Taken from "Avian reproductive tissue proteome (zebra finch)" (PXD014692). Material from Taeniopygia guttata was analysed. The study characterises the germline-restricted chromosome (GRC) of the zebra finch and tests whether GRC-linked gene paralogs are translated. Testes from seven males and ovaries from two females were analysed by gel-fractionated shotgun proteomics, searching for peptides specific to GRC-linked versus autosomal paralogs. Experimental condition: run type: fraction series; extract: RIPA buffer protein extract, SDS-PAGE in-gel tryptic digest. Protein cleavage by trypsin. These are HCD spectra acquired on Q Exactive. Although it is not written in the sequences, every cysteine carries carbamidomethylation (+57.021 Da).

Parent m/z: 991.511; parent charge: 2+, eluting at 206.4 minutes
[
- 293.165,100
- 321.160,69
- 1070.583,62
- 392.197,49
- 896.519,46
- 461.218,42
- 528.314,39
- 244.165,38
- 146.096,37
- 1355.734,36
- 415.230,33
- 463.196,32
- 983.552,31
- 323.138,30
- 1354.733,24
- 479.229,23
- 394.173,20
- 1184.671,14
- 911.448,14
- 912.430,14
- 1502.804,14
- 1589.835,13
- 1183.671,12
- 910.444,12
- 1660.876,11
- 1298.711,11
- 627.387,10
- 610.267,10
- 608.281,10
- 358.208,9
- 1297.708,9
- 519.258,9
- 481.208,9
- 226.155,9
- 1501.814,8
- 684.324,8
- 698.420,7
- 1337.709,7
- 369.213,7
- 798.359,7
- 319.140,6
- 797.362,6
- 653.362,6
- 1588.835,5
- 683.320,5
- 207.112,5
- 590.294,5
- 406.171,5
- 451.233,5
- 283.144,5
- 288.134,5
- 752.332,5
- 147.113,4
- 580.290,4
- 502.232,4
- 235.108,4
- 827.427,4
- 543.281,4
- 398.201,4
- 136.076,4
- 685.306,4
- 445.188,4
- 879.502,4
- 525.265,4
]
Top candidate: [+27.9949]-FFASFGNLSSPTAVLGNPK
Reliability: 85%
Also possible: none
Modified residues: formylation on the N-terminus; Theoretical neutral mass: 1980.9945 Da; Bond coverage: 16 of 18; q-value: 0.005
Peak identities: 147.113 = y1, 207.112 = internal-SF-CO, 226.155 = y2-H2O, 235.108 = internal-SF, 244.165 = y2, 319.140 = internal-FGN, 323.138 = b2, 358.208 = y3, 369.213 = internal-PTAV, 394.173 = b3, 398.201 = y4-NH3, 406.171 = internal-SFGN, 415.230 = y4, 463.196 = b4-H2O, 481.208 = b4, 528.314 = y5, 610.267 = b5-H2O, 627.387 = y6, 698.420 = y7, 879.502 = y9-NH3, 896.519 = y9, 912.430 = b8, 983.552 = y10, 1070.583 = y11, 1183.671 = y12, 1184.671 = y12 isotope, 1297.708 = y13, 1298.711 = y13 isotope, 1337.709 = y14-NH3, 1354.733 = y14, 1355.734 = y14 isotope, 1501.814 = y15, 1588.835 = y16